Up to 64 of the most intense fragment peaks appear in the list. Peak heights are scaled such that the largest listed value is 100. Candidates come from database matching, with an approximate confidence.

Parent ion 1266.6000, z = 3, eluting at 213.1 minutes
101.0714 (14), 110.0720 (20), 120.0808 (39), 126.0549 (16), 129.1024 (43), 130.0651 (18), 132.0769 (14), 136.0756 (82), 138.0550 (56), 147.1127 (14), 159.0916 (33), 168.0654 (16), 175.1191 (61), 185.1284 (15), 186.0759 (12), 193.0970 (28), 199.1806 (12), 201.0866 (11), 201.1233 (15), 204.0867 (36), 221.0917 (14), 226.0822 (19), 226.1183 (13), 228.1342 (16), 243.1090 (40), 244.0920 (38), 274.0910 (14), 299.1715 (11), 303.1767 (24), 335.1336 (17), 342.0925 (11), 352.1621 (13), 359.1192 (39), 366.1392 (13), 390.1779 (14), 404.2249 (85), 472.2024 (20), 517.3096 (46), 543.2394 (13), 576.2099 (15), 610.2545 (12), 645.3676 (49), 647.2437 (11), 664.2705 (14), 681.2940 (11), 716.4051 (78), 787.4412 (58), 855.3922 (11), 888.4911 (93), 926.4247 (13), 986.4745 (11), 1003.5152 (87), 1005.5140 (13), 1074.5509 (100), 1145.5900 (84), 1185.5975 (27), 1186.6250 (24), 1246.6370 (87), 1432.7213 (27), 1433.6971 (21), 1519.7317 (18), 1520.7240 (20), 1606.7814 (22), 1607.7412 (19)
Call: GYNQFAYDGKDYIALNEDLSSWTAADTAAQITQR picked at isotope +1
Estimated probability: 0.90
Other possibilities: none
Monoisotopic mass: 3795.7653 Da; Intensity explained: 72%; Cleavages seen: 18 of 33; Residues whose order the peaks leave open: G1-Y2, Q4-F5, Y7-L19
Assigned peaks:
- immonium Q, 101.0714
- immonium F, 120.0808
- immonium Y, 136.0756
- immonium W, 159.0916
- y1, 175.1191
- IA internal, 185.1284
- a2, 193.0970
- LS internal, 201.1233
- b2, 221.0917
- NE-H2O internal, 226.0822
- LN internal, 228.1342
- NQ internal, 243.1090
- NE internal, 244.0920
- ALN internal, 299.1715
- y2, 303.1767
- b3, 335.1336
- NED internal, 359.1192
- NQF internal, 390.1779
- y3, 404.2249
- LNED internal, 472.2024
- y4, 517.3096
- b5, 610.2545
- y5, 645.3676
- b6-NH3, 664.2705
- b6, 681.2940
- y6, 716.4051
- y7, 787.4412
- y8, 888.4911
- y9, 1003.5152
- y10, 1074.5509
- y11, 1145.5900
- y12, 1246.6370
- y13, 1432.7213
- y15, 1606.7814

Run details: Species sampled: Homo sapiens. Experimental condition: strain: ZR-75-1; material: cultured breast cancer cells; health: breast carcinoma cell line; method: label-free LC-MS/MS, Q Exactive. Precursor fragmentation: HCD.